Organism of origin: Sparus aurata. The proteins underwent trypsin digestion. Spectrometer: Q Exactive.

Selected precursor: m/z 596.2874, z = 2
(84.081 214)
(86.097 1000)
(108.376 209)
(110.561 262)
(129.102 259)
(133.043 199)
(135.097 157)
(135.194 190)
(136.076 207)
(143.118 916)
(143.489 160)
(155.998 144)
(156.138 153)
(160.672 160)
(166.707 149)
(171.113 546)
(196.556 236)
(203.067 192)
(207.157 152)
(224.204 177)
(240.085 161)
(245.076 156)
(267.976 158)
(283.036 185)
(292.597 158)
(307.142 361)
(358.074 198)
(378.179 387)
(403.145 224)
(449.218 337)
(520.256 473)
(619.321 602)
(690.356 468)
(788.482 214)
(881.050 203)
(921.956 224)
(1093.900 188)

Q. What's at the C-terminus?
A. Lysine, K.

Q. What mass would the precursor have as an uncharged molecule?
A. First m/z − 1.00728, then × 2: 1190.560 Da.

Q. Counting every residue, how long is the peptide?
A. Peptide length = 12 residues.

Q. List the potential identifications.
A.
- GLSDEAVAAAC[Carbamidomethyl]K | very high, 99%

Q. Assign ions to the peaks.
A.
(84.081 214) [Imm-K-NH3]
(86.097 1000) [Imm-L/I]
(108.376 209) [none]
(110.561 262) [none]
(129.102 259) [y1-H2O]
(133.043 199) [Imm-C(cam)]
(135.097 157) [none]
(135.194 190) [none]
(136.076 207) [none]
(143.118 916) [a2]
(143.489 160) [none]
(155.998 144) [none]
(156.138 153) [none]
(160.672 160) [none]
(166.707 149) [none]
(171.113 546) [b2]
(196.556 236) [none]
(203.067 192) [internal-SD]
(207.157 152) [none]
(224.204 177) [none]
(240.085 161) [none]
(245.076 156) [internal-DE]
(267.976 158) [none]
(283.036 185) [none]
(292.597 158) [none]
(307.142 361) [y2]
(358.074 198) [none]
(378.179 387) [y3]
(403.145 224) [internal-SDEA]
(449.218 337) [y4]
(520.256 473) [y5]
(619.321 602) [y6]
(690.356 468) [y7]
(788.482 214) [none]
(881.050 203) [none]
(921.956 224) [none]
(1093.900 188) [none]